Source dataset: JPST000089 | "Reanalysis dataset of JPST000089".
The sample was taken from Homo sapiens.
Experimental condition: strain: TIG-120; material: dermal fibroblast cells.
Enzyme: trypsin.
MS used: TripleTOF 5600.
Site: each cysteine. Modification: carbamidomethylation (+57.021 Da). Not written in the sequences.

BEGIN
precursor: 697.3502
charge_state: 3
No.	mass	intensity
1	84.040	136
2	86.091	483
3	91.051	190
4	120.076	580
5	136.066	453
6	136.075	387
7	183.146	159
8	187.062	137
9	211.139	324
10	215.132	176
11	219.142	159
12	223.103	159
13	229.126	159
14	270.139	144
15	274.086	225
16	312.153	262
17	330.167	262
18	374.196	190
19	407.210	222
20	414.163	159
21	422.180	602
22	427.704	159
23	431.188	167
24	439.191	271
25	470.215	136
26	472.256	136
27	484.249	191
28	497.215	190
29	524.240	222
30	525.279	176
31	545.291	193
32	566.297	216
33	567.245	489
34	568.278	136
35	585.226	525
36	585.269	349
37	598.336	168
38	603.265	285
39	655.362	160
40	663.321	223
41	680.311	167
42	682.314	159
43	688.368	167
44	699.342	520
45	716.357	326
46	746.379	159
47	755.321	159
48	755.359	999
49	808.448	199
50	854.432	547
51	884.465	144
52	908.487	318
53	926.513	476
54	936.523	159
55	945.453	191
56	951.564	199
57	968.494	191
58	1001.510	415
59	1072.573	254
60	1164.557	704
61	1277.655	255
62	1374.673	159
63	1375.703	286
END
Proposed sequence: QSGGTTALPLYFVGLYCDK (90%)
Molecular formula: C95H144N22O29S; Theoretical neutral mass: 2089.0190 Da; Protein match: Large ribosomal subunit protein mL44 (MRPL44, Q9H9J2); Taxon: Homo sapiens; Order not shown by the fragments: Q1-T5, T6-A7, P9-L10, Y11-F12, V13-L15, Y16-K19
Peak annotations: 136.075 immonium Y | 414.163 b5-NH3+ | 427.704 y7++ | 431.188 b5+ | 585.226 y4+ | 585.269 b7-H2O+ | 603.265 b7+ | 680.311 y5-H2O+ | 699.342 b8-NH3+ | 716.357 b8+ | 908.487 b10-H2O+ | 1164.557 y9+ | 1374.673 y11+ | 1375.703 b14-NH3+